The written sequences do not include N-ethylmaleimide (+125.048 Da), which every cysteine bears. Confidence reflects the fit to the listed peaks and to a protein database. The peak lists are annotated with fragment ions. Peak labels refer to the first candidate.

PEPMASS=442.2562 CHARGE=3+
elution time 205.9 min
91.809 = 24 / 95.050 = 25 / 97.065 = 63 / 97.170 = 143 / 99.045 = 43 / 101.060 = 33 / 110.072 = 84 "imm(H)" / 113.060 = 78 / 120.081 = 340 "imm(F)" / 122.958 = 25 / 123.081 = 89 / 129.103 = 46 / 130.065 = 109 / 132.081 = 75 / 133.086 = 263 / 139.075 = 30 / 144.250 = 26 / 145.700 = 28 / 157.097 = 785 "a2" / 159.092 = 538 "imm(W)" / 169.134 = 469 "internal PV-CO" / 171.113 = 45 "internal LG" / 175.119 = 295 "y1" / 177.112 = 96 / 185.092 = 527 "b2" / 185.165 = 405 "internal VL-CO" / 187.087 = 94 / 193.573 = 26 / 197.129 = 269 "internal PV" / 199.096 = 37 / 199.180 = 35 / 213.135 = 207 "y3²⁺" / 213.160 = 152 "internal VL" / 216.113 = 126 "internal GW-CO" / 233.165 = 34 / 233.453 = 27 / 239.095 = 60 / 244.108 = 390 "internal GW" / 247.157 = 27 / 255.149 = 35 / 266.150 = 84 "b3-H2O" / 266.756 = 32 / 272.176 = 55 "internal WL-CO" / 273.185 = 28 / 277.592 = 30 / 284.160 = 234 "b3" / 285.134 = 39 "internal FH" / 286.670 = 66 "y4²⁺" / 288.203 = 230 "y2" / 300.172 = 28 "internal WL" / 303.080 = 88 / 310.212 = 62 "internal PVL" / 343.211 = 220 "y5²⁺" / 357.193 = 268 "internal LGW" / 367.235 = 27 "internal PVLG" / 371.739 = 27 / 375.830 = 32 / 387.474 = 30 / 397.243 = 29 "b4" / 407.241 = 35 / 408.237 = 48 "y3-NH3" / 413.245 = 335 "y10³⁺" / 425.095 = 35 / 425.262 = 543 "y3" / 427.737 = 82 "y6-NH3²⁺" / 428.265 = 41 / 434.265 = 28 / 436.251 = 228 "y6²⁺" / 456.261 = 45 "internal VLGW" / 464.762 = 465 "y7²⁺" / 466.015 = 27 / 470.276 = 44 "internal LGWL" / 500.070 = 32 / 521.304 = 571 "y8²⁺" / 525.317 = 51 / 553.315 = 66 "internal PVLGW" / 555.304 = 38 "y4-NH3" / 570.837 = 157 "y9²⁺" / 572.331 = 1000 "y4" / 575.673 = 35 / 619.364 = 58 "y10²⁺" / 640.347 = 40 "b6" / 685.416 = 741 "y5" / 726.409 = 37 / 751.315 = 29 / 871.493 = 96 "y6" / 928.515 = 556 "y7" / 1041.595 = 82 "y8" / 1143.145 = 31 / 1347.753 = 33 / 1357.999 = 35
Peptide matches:
1. SPVLGWLFHIR (very high)
Modifications: none
Chemical formula: C65H97N17O13
Monoisotopic mass: 1323.7452 Da
Error: +1.2 ppm
Intensity explained: 83%
Bonds covered: 10 of 10

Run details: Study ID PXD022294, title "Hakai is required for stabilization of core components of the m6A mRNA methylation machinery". Sampled organism(s): Drosophila melanogaster. Enzyme: trypsin. Fragmentation by HCD; spectra measured on Q Exactive Plus.